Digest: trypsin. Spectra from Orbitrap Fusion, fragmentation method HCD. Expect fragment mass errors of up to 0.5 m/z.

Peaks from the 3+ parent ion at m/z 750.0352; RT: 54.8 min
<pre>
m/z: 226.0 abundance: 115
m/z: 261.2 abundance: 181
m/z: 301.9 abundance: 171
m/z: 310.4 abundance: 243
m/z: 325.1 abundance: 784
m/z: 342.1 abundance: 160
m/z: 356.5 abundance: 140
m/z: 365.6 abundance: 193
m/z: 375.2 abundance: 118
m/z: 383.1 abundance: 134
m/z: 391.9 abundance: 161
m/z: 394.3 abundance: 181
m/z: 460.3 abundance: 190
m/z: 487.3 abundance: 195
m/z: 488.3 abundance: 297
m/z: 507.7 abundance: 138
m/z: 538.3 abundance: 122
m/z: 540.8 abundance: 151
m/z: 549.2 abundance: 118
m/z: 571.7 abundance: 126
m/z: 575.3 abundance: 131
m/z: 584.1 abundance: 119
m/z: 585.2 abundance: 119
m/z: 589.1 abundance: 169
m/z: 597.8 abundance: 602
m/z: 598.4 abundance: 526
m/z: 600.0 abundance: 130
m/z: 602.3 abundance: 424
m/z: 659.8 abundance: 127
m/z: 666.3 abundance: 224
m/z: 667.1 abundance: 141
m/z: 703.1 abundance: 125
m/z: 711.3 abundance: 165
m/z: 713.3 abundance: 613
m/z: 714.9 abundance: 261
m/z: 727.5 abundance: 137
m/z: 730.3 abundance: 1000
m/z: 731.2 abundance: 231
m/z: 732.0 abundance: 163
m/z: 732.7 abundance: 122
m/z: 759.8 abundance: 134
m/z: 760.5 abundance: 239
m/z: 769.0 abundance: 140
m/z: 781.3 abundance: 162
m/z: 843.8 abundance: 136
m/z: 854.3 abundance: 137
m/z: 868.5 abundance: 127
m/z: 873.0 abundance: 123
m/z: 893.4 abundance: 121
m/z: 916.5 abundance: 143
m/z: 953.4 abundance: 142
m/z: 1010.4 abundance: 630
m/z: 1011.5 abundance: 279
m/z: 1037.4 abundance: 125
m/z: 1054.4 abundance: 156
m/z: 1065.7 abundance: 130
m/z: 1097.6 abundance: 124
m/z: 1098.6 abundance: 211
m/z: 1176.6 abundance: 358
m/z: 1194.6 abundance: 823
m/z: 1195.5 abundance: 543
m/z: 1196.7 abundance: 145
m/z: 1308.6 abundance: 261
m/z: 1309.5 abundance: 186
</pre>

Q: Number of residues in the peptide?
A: 20 amino acid residues.

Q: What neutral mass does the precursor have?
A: Evaluating 3 × (m/z − 1.00728) gives 2247.084 Da.

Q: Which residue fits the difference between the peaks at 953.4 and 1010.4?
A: The distance between the peaks is 57.0, which fits the residue mass of glycine (G), 57.0.

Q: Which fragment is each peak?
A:
- 538.3: y4
- 781.3: y6
- 953.4: y8
- 1010.4: y9
- 1097.6: y10
- 549.2: y10^2+
- 1194.6: y11
- 597.8: y11^2+
- 1308.6: y12
- 711.3: y13^2+
- 759.8: y14^2+
- 261.2: b2
- 375.2: b3
- 488.3: b4
- 602.3: b5
- 730.3: b6
- 1054.4: b9
- 713.3: b6-17
- 731.2: b6 isotope
- 1011.5: y9 isotope
- 1195.5: y11 isotope
- 1309.5: y12 isotope

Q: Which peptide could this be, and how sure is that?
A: M[Oxidation]LNLNQPLNPSGTANEEVYK
P(correct): 0.99